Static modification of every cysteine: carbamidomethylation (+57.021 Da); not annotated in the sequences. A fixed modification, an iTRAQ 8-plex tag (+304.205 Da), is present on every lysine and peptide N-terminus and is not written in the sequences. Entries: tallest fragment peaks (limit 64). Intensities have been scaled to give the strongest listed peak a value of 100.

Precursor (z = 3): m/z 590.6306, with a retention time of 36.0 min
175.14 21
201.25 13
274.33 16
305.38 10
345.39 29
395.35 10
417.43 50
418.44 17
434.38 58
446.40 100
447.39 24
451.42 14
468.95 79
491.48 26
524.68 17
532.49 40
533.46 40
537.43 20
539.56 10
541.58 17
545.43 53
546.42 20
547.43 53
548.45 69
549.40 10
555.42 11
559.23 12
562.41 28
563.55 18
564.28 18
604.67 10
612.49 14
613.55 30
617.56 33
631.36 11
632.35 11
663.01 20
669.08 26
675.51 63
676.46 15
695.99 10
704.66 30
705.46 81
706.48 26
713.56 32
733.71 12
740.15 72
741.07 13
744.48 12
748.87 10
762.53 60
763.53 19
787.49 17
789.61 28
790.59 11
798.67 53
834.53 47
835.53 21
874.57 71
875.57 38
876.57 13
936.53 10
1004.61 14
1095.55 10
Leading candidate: ELQNM(+15.99)ECVTAVR [very strong]
Monoisotopic mass: 1768.8755 Da | Precursor error: -3.1 ppm | Matched intensity: 59% | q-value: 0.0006 | Precursor neutral mass: 1768.870 Da
Labelled peaks:
- 175.14: y1+ +R
- 274.33: y2+ +V
- 345.39: y3+ +A
- 446.40: y4+ +T
- 545.43: y5+ +V
- 705.46: y6+ +C
- 834.53: y7+ +E
- 491.48: y8++ +M(+15.99)
- 1095.55: y9+ +N
- 548.45: y9++
- 612.49: y10++ +Q
- 669.08: y11++ +L
- 434.38: b1+ +E
- 547.43: b2+ +L
- 675.51: b3+ +Q
- 936.53: b5+ +NM(+15.99)
- 533.46: b6++ +E
- 613.55: b7++ +C
- 663.01: b8++ +V
- 713.56: b9++ +T
- 748.87: b10++ +A
- 798.67: b11++ +V
- 704.66: b9-H2O++
- 740.15: b10-H2O++
- 789.61: b4+ or b11-H2O++
- 447.39: y4+ 13C
- 546.42: y5+ 13C
- 676.46: b3+ 13C
- 706.48: y6+ 13C
- 835.53: y7+ 13C

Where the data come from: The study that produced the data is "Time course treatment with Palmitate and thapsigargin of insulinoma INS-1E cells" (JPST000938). The sample was obtained from Rattus rattus. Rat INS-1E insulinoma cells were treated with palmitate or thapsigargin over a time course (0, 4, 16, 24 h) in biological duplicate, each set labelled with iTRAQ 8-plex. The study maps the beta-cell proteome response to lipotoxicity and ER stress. The sample: material: INS-1E insulinoma cells; strain: INS-1E. The proteins underwent trypsin digestion. Instrument: LTQ Orbitrap Velos (fragmentation by CID). Fragment tolerance: 0.5 m/z.